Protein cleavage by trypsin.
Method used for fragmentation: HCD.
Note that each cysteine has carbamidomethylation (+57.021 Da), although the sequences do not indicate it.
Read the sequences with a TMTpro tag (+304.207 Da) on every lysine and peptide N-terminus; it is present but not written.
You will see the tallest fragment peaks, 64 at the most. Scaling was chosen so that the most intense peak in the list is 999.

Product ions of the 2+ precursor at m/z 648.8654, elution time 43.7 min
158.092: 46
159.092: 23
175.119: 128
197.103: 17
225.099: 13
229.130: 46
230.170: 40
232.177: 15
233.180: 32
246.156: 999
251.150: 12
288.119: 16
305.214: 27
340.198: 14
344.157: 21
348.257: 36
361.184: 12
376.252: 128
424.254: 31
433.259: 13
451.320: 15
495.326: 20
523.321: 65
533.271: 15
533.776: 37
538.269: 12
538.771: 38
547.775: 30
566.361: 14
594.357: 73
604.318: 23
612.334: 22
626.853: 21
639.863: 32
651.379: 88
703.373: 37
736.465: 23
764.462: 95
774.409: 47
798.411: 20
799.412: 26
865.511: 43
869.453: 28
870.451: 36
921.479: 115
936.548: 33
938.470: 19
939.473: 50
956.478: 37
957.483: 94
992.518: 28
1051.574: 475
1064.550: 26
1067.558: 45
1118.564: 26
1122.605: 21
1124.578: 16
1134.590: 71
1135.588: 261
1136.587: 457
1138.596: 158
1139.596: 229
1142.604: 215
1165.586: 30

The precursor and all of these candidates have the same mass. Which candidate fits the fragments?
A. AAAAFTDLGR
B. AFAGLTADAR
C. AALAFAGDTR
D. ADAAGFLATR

Final answer: B, AFAGLTADAR.

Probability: 0.99
Peak annotations:
175.119 y1
246.156 y2
361.184 y3
533.271 y5
703.373 y7
774.409 y8
921.479 y9
376.252 b1
523.321 b2
594.357 b3
651.379 b4
764.462 b5
865.511 b6
936.548 b7
1051.574 b8
1122.605 b9
158.092 y1-NH3
229.130 y2-NH3
344.157 y3-NH3
348.257 a1
495.326 a2
566.361 a3
736.465 a5
639.863 prec-H2O(2+)
288.119 internal-TAD
305.214 cleaved tag